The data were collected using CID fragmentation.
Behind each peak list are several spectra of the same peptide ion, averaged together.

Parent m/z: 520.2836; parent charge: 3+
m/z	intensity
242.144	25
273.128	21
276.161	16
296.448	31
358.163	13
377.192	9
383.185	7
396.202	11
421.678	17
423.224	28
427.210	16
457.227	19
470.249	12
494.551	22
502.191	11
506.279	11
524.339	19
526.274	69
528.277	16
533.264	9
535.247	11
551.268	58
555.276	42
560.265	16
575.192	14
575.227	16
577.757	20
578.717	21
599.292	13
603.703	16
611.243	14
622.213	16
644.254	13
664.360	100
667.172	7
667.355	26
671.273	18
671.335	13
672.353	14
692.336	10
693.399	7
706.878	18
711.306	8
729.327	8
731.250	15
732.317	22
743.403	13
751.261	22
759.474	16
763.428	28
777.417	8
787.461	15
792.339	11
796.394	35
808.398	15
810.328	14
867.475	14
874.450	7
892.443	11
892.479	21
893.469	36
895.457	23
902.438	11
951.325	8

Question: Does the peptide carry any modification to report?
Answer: The answer is no.

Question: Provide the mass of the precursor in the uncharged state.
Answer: Taking the proton mass 1.00728 off the m/z and then multiplying by 3 gives 1557.829 Da.

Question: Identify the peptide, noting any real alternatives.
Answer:
1. LEDPVLEVLQFEK (99%)

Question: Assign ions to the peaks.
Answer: y2 = 276.161, b3 = 358.163, y3 = 423.224, int(EVLQ) = 470.249, y4-H2O = 533.264, y4 = 551.268, y5 = 664.360, b6 = 667.355, y6 = 763.428, b7 = 796.394, a8 = 867.475, y7-H2O = 874.450, y7 = 892.479, b8 = 895.457

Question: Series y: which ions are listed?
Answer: y2, y3, y4, y5, y6 and y7.